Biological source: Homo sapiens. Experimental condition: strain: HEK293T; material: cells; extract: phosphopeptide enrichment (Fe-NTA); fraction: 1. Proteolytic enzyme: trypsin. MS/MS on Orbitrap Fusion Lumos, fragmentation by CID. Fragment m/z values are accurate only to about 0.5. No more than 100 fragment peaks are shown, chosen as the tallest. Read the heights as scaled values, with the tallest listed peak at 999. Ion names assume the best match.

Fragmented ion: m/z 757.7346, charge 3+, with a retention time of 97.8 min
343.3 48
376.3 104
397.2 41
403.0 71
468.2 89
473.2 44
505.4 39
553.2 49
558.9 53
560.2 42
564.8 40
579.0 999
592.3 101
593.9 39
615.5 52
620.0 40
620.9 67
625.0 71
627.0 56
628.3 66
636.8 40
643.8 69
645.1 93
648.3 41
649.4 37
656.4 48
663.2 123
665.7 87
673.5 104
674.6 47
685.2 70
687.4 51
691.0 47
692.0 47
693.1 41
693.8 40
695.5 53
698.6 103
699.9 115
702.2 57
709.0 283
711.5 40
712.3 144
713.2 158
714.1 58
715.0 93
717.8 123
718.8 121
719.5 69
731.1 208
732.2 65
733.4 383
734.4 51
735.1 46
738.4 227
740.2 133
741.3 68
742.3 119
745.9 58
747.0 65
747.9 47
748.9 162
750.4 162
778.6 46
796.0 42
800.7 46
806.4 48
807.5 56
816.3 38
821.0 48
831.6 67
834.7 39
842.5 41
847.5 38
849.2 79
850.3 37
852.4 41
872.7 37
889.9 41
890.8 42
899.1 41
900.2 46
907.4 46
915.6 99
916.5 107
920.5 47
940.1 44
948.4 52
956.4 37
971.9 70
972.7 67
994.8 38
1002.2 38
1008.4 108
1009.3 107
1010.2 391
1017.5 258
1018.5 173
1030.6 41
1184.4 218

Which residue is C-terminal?
It is lysine (K).

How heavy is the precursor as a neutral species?
2270.182 Da, which is the difference m/z − 1.00728 multiplied by 3.

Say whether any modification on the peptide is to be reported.
Yes, a TMT 6/10/11-plex tag on the N-terminus, phosphorylation on S8 and a TMT 6/10/11-plex tag on K16.

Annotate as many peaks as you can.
[(376.3, "y1"), (592.3, "y3"), (750.4, "y5"), (920.5, "y7"), (1017.5, "y8"), (1184.4, "y9"), (648.3, "b4"), (948.4, "b15++"), (733.4, "y5-NH3"), (579.0, "b8-H3PO4++"), (712.3, "b11-H3PO4++ or b10++"), (1018.5, "y8 isotope")]

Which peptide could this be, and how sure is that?
* (+229.16)-LSAFRPWS(+79.97)PAVSASEK(+229.16)	0.99

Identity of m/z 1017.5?
Identity of m/z 1017.5: y8 - the last 8 residues (PAVSASEK), charge 1+.

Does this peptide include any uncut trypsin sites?
Missed cleavages: none.

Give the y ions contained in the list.
y1, y3, y5, y7, y8 and y9.